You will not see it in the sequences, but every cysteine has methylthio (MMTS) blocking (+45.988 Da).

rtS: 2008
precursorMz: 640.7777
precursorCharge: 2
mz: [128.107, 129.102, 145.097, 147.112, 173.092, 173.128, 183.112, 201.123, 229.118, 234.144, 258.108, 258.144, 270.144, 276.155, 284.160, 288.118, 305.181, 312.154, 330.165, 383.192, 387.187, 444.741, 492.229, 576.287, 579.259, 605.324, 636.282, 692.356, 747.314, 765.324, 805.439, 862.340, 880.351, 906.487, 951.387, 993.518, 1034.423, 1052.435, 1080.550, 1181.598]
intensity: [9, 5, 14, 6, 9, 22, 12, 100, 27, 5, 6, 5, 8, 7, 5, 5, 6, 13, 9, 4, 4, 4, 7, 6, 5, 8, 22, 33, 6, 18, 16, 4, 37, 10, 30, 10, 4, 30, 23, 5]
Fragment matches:
y1+: 147.112
y2+: 276.155
y4+: 492.229
y5+: 579.259
y6+: 636.282
y7+: 765.324
y8+: 880.351
y9+: 951.387
y10+: 1052.435
b2+: 229.118
b3+: 330.165
y1-H2O+: 129.102
y2-H2O+: 258.144
y3-H2O+: 387.187
y7-H2O+: 747.314
y8-H2O+: 862.340
y10-H2O+: 1034.423
b3-H2O+: 312.154
b4-H2O+: 383.192
a2+: 201.123
TA-CO internal: 145.097
TA internal: 173.092
TAD internal: 288.118
Peptide call: DLTADEGSSEEK (high, 99%)
PTMs: none; Molecular formula: C50H81N13O26; Source protein: Uncharacterized protein (MARPO_0081s0068, A0A2R6WKH0); Order not shown by the fragments: D1-L2, S9-E10

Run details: The analysed material came from Marchantia polymorpha. Digested with trypsin. Recorded with HCD fragmentation (instrument: Orbitrap Exploris 480).